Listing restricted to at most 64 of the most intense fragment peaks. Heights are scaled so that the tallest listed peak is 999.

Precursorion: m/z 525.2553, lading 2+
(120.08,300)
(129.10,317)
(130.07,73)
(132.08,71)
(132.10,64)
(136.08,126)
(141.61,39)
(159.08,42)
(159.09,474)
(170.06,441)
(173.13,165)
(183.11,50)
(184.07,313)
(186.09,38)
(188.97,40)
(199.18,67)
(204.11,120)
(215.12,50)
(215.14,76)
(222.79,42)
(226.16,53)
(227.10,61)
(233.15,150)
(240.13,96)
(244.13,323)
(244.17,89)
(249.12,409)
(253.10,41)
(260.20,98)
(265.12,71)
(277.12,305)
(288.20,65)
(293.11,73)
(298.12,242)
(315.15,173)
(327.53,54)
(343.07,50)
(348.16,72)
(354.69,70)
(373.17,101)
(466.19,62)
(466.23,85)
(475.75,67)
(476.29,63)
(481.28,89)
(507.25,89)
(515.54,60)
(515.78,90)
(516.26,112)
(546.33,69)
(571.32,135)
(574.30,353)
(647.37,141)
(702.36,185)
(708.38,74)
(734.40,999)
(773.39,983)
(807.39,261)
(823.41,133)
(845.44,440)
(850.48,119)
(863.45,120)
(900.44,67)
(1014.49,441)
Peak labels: 132.10 y1, 288.20 y2, 574.30 y5, 702.36 y6, 773.39 y7, 277.12 b2, 348.16 b3, 249.12 a2, 120.08 immonium F
Best match: FEAQGNDRL
P(correct): 99%
Lower-ranked matches: -
Mods: none
Calculated monoisotopic mass: 1048.4938 Da
Precursor error: +2.2 ppm
Bonds covered: 5 of 8
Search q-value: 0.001
Species: Homo sapiens
Order not shown by the fragments: F1-E2, G5-D7

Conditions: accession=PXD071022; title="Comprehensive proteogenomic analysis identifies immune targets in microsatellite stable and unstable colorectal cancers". Source species: Homo sapiens. Conditions of this sample: material: primary tumor tissue (colon); clinical group: colorectal adenocarcinoma; extract: HLA class I peptides (W6/32 immunoprecipitation). Which protease was used? None; the peptides were measured undigested. Instrument | Orbitrap Ascend.